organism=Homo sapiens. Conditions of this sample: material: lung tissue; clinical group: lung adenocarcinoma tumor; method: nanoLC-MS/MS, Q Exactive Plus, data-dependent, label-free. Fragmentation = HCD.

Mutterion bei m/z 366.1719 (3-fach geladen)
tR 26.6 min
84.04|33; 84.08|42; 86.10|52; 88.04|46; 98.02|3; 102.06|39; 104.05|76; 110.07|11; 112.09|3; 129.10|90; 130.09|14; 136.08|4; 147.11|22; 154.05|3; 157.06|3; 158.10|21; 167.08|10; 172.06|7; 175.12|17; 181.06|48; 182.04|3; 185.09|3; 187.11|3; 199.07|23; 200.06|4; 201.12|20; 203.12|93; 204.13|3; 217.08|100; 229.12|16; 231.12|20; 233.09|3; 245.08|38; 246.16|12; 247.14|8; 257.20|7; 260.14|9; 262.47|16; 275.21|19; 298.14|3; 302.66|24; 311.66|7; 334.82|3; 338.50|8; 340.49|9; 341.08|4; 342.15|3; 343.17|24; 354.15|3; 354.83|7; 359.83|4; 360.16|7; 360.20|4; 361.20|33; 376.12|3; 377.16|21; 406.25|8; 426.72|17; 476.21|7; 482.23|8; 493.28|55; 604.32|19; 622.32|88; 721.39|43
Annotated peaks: [(84.04, "imm(E-H2O)"), (84.08, "imm(K-NH3)"), (88.04, "a1"), (102.06, "imm(E)"), (104.05, "imm(M)"), (129.10, "y1-H2O"), (130.09, "y1-NH3"), (147.11, "y1"), (201.12, "int VE-CO"), (203.12, "int MV-CO"), (217.08, "a2"), (229.12, "int VE"), (231.12, "int MV"), (245.08, "b2"), (247.14, "y4 2+"), (257.20, "y2-H2O"), (260.14, "int MK"), (275.21, "y2"), (302.66, "y5-H2O 2+"), (311.66, "y5 2+"), (342.15, "int EMV-H2O"), (360.16, "int EMV"), (361.20, "y6 2+"), (376.12, "b3"), (406.25, "y3"), (426.72, "y7 2+"), (476.21, "int ESMK"), (482.23, "y8-H2O 2+"), (493.28, "y4"), (604.32, "y5-H2O"), (622.32, "y5"), (721.39, "y6")]
Top hit: DEMVESMKK
Confidence: 0.99
Not ruled out: none close
Calculated monoisotopic mass: 1095.4940 Da
Intensity explained: 75%
Protein match: 14-3-3 protein epsilon (YWHAE, P62258)
Location: 21-29
Organism: Homo sapiens
Neutral mass: 1095.494 Da
Stretches of unproven order: D1-E2